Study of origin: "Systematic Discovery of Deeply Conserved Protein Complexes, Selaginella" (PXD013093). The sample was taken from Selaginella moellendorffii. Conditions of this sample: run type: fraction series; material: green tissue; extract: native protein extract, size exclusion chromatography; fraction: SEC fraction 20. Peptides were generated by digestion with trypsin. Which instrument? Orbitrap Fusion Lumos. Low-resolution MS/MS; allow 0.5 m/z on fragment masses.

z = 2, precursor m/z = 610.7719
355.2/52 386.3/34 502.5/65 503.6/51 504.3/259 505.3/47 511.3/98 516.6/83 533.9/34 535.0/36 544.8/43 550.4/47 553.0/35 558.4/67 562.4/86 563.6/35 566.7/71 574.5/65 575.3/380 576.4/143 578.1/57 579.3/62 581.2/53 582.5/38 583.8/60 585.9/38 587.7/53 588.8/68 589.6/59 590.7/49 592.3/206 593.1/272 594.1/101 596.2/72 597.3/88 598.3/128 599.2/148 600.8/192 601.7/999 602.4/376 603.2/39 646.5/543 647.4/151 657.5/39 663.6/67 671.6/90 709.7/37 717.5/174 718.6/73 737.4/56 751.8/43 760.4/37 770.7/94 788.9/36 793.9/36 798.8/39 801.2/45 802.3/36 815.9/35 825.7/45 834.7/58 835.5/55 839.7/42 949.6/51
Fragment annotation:
- 386.3: y3
- 646.5: y5
- 717.5: y6
- 516.6: y9^2
- 504.3: b4
- 575.3: b5
- 949.6: b8
- 558.4: b5-NH3
- 601.7: precursor-H2O^2
- 505.3: b4 isotope
- 576.4: b5 isotope
- 647.4: y5 isotope
- 718.6: y6 isotope
ID: [+42.0106]-M[+15.9949]ENAAPYNPR (99%)
Molecular formula: C51H77N15O18S
Theoretical neutral mass: 1219.5292 Da
Mass error: +0.1 ppm
Matched intensity: 44%
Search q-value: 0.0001
Neutral mass: 1219.529 Da
Residues whose order the peaks leave open: E2-A4, P6-Y7, P9-R10